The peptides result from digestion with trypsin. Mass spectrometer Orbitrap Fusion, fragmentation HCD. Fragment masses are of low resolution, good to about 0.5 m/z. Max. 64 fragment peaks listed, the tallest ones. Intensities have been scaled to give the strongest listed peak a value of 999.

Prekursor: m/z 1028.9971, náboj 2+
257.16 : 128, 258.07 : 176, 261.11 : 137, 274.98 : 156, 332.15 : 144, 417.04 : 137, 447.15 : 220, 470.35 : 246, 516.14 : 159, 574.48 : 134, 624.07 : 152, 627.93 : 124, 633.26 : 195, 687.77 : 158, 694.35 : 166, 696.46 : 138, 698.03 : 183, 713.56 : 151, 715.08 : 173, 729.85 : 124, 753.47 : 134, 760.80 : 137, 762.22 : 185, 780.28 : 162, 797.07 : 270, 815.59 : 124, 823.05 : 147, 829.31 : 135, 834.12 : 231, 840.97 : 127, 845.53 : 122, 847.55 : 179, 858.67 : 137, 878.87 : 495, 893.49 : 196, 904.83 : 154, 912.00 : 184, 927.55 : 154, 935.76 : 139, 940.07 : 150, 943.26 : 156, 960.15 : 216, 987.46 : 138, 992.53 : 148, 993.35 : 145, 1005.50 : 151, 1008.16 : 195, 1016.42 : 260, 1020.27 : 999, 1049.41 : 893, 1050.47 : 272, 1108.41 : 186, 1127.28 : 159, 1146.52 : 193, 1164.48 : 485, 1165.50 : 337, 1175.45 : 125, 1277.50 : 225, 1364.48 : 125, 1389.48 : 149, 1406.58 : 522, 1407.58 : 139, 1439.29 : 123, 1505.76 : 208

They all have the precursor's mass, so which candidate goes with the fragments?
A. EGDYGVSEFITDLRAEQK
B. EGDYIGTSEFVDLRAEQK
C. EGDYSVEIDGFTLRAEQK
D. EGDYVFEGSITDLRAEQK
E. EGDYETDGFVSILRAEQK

(C)
b and y ions matched in the spectrum: 5 for A, 5 for B, 15 for C, 5 for D and 5 for E.

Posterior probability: 99%
Fragment assignments: y2 = 274.98, y7 = 845.53, y8 = 992.53, y9 = 1049.41, y10 = 1164.48, y11 = 1277.50, y12 = 1406.58, y13 = 1505.76, y13++ = 753.47, y14++ = 797.07, y15++ = 878.87, y16++ = 935.76, b7 = 780.28, b8 = 893.49, b9 = 1008.16, y2-NH3 = 258.07, y10-H2O = 1146.52, b4-H2O = 447.15, b6-H2O = 633.26, b7-H2O = 762.22, p-H2O++ = 1020.27, y9 M+1 = 1050.47, y10 M+1 = 1165.50, y12 M+1 = 1407.58